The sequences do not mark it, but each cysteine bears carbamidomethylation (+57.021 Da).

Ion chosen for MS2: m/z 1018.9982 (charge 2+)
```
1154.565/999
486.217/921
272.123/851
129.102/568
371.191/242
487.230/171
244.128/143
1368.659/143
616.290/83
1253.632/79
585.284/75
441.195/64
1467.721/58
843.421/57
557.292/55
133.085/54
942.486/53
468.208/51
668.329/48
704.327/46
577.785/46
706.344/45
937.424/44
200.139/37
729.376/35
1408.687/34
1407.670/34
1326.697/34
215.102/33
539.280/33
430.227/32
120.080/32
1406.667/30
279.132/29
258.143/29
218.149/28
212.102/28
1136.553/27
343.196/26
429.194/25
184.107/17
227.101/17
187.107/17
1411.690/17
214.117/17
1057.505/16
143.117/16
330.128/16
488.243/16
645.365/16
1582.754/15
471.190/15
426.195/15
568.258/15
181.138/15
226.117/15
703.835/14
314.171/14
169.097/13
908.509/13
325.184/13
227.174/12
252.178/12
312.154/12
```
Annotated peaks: 218.149 [y(2) +AK] | 430.227 [y(4) +PD] | 616.290 [y(6) +EG] | 729.376 [y(7) +I] | 843.421 [y(8) +N] | 942.486 [y(9) +V] | 1057.505 [y(10) +D] | 1154.565 [y(11) +P] | 577.785 [y(11)²⁺] | 1253.632 [y(12) +V] | 1368.659 [y(13) +D] | 1467.721 [y(14) +V] | 1582.754 [y(15) +D] | 129.102 [y(1)-H2O] | 200.139 [y(2)-H2O] | 1136.553 [y(11)-H2O] | 214.117 [a(3)] | 312.154 [int(DVP)] | 314.171 [int(VDV)] | 330.128 [int(DVD)] | 426.195 [int(PNVD)] | 429.194 [int(VDVD)] | 539.280 [int(PDVNI)]
Best hit: SGPNVDVDVPDVNIEGPDAK
Match confidence: highly likely
Modified residues: none
Chemical formula: C86H137N23O34
Theoretical neutral mass: 2035.9698 Da
Intensity explained: 42%
Cleavages seen: 12 of 19
Source protein: Neuroblast differentiation-associated protein AHNAK (AHNAK, Q09666)
Species: Homo sapiens
Precursor neutral mass: 2035.982 Da

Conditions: Species sampled: Homo sapiens. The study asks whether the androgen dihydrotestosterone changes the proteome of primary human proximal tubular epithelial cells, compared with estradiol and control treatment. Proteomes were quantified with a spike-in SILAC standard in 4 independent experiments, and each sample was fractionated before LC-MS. Recorded for this sample: material: primary proximal tubular epithelial cells; method: SILAC spike-in (heavy reference), Q Exactive. Fragmented by HCD.